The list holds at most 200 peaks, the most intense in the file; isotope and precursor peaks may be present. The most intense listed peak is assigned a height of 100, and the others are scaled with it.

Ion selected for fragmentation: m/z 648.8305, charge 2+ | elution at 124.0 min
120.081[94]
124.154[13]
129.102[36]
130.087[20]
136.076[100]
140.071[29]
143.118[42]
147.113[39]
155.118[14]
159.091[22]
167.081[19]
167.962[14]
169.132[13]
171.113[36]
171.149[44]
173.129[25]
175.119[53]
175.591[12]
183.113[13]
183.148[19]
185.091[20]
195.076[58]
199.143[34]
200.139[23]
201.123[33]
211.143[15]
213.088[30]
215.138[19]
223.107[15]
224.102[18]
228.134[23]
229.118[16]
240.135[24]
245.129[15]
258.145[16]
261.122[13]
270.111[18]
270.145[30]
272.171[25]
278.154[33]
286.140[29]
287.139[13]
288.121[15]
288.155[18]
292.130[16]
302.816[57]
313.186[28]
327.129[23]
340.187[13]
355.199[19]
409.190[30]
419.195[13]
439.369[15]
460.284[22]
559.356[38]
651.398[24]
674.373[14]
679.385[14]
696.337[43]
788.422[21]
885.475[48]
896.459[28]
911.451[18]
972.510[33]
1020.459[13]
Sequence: ETGLSISSLMMK (99%)
Modified residues: none; Chemical formula: C54H97N13O19S2; Calculated monoisotopic mass: 1295.6465 Da; Cleavages seen: 6 of 11; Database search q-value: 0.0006; Precursor neutral mass: 1295.646 Da
Labelled peaks: 147.113 y_1+, 278.154 y_2+, 409.190 y_3+, 696.337 y_6+, 896.459 y_8+, 288.121 b_3+, 129.102 y_1-H2O+, 130.087 y_1-NH3+, 261.122 y_2-NH3+, 213.088 b_2-H2O+, 270.111 b_3-H2O+
Likely also present: VVNIASYQVSPNDVVSVR (3+, m/z 649.35): 175.119 y_1+, 199.143 b_2+, 313.186 b_3+, 559.356 y_5+, 788.422 y_7+, 885.475 y_8+, 972.510 y_9+

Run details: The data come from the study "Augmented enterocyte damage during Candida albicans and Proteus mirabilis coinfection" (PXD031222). Organisms in this study: Candida albicans and Proteus mirabilis HI4320. Experimental condition: strain: HI4320; medium: KBM cell culture medium; treatment: none (unconditioned medium); time: 5 h. Digestion: trypsin. Instrument for these spectra: Q Exactive HF.